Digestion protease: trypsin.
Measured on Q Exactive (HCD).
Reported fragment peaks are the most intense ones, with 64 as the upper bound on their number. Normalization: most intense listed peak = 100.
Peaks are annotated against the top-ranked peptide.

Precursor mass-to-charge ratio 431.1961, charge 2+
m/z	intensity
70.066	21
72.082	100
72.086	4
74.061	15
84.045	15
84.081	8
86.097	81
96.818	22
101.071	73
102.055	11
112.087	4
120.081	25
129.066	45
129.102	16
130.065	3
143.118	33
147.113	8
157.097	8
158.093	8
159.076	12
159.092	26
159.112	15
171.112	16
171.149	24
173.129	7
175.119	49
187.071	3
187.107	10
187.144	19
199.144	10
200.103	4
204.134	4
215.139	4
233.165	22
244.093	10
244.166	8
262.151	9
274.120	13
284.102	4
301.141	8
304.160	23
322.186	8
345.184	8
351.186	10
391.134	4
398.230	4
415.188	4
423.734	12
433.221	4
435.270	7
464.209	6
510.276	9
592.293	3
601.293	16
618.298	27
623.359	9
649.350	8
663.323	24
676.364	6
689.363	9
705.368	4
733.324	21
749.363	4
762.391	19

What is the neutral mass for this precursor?
Neutral mass: 860.378 Da; formula: (m/z − 1.00728) × 2.

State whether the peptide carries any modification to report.
No, there is none to report.

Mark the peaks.
175.12  y1 +R
304.16  y2 +E
618.30  y4 +WQ
733.32  y5 +D
129.07  b2 +GA
244.09  b3 +D
158.09  y1-NH3
301.14  y4-NH3 2+
101.07  a2
84.05  imm. E-H2O
102.06  imm. E
112.09  imm. R-NH3
159.09  imm. W

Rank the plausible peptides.
  GADWQER [good]

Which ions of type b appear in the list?
b2 and b3.

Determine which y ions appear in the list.
y1, y2, y4 and y5.